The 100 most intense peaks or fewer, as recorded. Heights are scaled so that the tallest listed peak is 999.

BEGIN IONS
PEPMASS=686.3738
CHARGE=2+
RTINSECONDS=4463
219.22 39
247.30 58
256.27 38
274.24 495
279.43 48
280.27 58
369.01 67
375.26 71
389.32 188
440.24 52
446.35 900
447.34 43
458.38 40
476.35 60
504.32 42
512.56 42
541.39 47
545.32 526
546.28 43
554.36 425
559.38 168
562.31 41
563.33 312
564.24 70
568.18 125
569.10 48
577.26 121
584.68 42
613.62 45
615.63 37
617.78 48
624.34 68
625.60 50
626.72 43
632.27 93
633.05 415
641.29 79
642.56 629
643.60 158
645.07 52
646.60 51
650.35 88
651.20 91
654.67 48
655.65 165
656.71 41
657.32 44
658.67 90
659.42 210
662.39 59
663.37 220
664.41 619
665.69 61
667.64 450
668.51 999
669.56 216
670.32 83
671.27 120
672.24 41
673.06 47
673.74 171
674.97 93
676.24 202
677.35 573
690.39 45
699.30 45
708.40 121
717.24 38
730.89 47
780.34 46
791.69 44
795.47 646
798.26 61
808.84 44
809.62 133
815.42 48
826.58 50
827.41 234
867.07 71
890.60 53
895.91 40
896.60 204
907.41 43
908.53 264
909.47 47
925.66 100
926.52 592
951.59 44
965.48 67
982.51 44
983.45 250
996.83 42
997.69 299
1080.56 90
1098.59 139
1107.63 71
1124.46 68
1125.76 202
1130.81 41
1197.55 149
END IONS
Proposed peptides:
1. FVQTTMLVGDVR(+6.02): 0.99
Modifications: a heavy SILAC label on R12; Source protein: Ribose-phosphate pyrophosphokinase 5 (PRS5, Q12265); Residues: 378-389; Neutral mass: 1370.733 Da; Residues whose order the peaks leave open: F1-V2, L7-D10, V11-R12
Assigned peaks: [(795.47, "y7"), (664.41, "y6"), (677.35, "precursor-H2O^2"), (563.33, "y10^2"), (997.69, "y9"), (896.60, "y8"), (1125.76, "y10"), (559.38, "b5-H2O"), (708.40, "b6"), (577.26, "b5"), (375.26, "b3"), (1107.63, "y10-H2O"), (476.35, "b4"), (280.27, "y2"), (247.30, "b2"), (690.39, "b6-H2O"), (458.38, "b4-H2O"), (219.22, "a2")]

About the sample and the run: The specimen is from Saccharomyces cerevisiae. The study seeks yeast proteins whose older copies are preferentially retained by mother cells at division, which may contribute to replicative aging. Virgin G1 cells were grown through one synchronized cycle while newly synthesized proteins were labelled with stable-isotope amino acids; mother and daughter cells were then separated and their proteomes analysed in three datasets, each fractionated. Sample details: run type: fraction series; material: mother cells; time: one synchronized cell cycle from virgin G1 cells; fraction: 10. Digest: trypsin. Data acquired on LTQ Orbitrap. Low-resolution MS/MS; allow 0.5 m/z on fragment masses.